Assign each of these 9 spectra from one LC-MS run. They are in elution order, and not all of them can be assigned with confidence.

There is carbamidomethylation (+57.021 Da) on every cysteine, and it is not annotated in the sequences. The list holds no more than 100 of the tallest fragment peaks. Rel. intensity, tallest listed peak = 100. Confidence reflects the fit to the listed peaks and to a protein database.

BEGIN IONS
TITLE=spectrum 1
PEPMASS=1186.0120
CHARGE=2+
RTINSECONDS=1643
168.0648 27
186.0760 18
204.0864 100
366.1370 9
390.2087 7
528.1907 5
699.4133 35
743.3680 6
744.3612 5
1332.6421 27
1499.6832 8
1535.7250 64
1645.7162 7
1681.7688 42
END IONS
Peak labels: -
Matches: unknown

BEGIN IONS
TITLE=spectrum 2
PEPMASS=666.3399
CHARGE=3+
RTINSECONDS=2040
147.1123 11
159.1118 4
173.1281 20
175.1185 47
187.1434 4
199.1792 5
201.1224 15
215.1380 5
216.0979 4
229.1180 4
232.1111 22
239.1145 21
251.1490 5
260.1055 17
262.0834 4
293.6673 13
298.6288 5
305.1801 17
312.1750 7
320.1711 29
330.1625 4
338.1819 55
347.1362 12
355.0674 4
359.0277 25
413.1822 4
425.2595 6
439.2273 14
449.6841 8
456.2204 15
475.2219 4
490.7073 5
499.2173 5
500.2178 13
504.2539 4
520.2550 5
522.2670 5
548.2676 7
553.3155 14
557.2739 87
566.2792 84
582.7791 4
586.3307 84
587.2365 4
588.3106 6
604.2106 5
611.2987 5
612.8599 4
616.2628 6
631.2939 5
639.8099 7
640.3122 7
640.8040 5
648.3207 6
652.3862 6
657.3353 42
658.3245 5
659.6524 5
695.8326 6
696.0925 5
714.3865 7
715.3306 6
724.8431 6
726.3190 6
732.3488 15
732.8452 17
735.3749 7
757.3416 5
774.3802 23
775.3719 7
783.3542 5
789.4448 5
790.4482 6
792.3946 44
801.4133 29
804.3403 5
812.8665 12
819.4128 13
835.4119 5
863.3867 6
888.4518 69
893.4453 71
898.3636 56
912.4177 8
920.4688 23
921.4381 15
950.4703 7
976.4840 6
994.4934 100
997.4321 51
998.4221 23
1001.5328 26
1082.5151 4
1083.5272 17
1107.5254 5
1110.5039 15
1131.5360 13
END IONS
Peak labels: -
Matches: none found
Some peaks fit a peptide that may have been co-isolated: SIHTTGFLANDR [z=2] - y1 175.1185, b2 201.1224, b3 338.1819, b4 439.2273, y5 588.3106, y6 735.3749, y7 792.3946, y8 893.4453, y9 994.4934

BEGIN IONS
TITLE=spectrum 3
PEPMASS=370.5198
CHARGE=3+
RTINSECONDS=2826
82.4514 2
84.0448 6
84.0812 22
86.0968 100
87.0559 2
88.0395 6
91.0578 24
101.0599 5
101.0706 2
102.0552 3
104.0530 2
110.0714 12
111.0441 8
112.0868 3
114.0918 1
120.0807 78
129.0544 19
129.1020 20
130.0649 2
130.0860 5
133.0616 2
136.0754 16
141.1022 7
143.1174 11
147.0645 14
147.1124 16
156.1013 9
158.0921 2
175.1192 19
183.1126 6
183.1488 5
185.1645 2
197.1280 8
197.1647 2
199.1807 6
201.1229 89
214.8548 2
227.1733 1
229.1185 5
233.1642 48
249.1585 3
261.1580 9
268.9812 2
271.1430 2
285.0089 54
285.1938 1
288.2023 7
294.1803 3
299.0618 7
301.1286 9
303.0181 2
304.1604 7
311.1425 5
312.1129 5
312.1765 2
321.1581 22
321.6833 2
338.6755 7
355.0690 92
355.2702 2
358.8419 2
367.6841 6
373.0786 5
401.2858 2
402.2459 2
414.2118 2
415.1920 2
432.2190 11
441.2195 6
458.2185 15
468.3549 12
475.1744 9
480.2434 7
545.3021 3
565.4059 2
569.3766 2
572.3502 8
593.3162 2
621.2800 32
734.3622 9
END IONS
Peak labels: -
Matches: no peptide assigned

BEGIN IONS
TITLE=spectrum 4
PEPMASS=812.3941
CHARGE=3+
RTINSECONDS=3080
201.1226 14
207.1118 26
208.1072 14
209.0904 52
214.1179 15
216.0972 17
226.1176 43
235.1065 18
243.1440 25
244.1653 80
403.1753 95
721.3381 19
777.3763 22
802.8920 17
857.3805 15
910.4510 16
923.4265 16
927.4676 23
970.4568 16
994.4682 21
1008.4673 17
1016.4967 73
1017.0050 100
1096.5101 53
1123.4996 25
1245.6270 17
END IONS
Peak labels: -
Matches: unknown

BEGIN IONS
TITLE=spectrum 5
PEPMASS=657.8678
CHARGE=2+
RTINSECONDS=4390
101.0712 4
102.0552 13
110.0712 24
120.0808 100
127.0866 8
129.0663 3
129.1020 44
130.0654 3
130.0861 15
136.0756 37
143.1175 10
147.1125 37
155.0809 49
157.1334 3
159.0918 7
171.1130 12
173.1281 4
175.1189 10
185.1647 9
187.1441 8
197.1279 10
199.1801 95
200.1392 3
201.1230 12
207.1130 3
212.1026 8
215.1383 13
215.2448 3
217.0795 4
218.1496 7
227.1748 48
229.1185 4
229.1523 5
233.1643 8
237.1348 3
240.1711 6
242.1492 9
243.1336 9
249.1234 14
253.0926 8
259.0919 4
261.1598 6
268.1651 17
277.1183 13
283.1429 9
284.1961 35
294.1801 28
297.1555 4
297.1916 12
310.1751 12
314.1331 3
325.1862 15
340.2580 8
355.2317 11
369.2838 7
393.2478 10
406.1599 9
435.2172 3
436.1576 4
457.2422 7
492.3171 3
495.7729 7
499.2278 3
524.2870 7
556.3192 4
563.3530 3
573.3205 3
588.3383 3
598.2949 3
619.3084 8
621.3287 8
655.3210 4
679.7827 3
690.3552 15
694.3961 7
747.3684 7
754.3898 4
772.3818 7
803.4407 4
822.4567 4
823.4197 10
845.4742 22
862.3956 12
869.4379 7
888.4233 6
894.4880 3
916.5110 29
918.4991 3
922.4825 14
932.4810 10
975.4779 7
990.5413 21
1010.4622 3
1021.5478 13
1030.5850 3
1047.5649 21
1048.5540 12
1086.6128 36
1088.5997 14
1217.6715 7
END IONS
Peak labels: imm. Q 101.0712, imm. F 120.0808, a2 127.0866, y1-H2O 129.1020, y1-NH3 130.0861, y1 147.1125, b2 155.0809, a3 240.1711, b3 268.1651, y2 294.1801, int PAQ 297.1555, a4 297.1916, b4 325.1862, y3 393.2478, y4 492.3171, y9^2 495.7729, y10^2 524.2870, y5 563.3530, b7 621.3287, y6 694.3961, y7 822.4567, b9 823.4197, a10 894.4880, b10 922.4825, y9 990.5413, b11 1021.5478, y10 1047.5649, y12 1217.6715
Matches:
#1 PGLGPAQMAVVFK, fairly confident, 90%
Mods: none
Matched intensity: 38%

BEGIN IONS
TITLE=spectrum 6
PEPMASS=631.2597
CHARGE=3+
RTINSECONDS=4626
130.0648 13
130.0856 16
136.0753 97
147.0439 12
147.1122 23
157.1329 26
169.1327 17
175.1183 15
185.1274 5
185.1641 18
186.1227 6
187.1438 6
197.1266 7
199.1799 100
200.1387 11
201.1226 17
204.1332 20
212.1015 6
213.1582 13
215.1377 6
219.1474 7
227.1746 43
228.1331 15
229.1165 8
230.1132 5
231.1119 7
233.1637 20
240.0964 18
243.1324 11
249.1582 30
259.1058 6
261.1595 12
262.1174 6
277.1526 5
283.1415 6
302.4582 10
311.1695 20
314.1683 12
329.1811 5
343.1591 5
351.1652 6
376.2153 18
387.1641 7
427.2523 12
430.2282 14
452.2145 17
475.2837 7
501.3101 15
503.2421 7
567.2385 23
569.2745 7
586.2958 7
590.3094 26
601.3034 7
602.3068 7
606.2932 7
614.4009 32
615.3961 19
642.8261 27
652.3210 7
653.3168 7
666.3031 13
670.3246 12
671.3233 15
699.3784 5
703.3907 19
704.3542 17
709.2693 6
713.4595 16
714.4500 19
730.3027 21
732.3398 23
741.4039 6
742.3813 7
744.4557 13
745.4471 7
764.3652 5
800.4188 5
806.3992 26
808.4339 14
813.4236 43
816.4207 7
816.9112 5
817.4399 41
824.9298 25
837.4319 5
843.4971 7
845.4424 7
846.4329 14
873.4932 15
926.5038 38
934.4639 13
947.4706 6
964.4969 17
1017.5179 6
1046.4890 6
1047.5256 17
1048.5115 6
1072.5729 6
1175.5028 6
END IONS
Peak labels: -
Matches: no reliable match
Some peaks fit a peptide that may have been co-isolated: AIYHTLNLFNLDVTQK [z=3] - y1 147.1122, b2 185.1274, y4 475.2837, b5 586.2958, b6 699.3784, b7 813.4236, y7 817.4399, b8 926.5038

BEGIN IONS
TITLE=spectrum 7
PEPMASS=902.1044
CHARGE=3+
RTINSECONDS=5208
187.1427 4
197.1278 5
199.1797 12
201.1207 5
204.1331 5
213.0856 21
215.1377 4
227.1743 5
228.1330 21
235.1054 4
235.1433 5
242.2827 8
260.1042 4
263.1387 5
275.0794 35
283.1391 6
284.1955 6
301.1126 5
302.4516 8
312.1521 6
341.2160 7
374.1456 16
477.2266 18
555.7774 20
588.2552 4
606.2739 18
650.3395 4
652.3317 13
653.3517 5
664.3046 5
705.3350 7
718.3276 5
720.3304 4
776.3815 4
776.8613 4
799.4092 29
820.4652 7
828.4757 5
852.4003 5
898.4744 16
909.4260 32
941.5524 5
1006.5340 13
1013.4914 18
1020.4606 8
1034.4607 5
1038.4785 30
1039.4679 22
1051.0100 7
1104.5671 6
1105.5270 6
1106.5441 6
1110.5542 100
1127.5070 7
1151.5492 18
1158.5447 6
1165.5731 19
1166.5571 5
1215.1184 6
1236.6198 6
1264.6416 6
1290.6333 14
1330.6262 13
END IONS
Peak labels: -
Matches: no confident match

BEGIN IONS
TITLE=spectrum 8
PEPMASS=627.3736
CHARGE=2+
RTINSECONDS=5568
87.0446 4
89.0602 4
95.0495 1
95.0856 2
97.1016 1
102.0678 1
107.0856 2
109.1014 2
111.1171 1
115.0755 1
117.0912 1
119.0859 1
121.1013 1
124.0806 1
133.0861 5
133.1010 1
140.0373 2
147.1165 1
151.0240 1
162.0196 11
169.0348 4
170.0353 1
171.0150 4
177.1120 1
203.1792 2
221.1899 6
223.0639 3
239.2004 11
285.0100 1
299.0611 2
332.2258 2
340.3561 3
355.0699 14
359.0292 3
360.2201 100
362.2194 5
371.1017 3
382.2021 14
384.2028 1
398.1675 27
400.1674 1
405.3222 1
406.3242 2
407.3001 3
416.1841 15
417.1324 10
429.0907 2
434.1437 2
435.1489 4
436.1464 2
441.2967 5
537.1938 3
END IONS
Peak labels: -
Matches: unidentified

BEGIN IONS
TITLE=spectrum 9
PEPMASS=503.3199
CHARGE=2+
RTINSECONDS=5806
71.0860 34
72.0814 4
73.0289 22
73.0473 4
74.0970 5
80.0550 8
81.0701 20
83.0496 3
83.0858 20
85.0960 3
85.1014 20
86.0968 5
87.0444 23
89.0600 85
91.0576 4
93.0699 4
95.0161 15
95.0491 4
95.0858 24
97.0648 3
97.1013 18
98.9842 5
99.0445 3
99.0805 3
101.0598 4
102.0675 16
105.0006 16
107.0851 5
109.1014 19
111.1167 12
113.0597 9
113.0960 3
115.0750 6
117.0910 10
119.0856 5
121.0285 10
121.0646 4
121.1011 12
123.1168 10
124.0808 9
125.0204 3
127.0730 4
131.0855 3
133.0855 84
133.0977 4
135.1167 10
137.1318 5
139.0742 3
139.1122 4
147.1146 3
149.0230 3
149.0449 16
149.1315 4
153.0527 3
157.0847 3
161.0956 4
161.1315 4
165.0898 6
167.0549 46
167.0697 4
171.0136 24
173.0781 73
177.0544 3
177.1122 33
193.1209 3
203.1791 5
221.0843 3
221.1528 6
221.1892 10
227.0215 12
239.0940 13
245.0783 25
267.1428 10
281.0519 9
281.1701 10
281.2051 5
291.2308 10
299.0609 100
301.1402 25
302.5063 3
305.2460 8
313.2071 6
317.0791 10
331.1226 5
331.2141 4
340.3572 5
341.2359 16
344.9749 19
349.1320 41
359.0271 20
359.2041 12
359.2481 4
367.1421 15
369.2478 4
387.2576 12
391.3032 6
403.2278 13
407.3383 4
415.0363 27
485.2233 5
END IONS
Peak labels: -
Matches: no confident match

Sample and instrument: Sample from Nasonia vitripennis. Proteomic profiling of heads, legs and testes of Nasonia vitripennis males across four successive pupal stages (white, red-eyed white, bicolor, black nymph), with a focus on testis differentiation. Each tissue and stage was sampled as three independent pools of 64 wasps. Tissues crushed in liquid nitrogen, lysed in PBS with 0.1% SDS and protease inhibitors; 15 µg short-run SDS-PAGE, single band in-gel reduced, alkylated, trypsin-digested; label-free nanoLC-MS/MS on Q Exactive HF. Digestion protease: trypsin. Spectra from Q Exactive HF.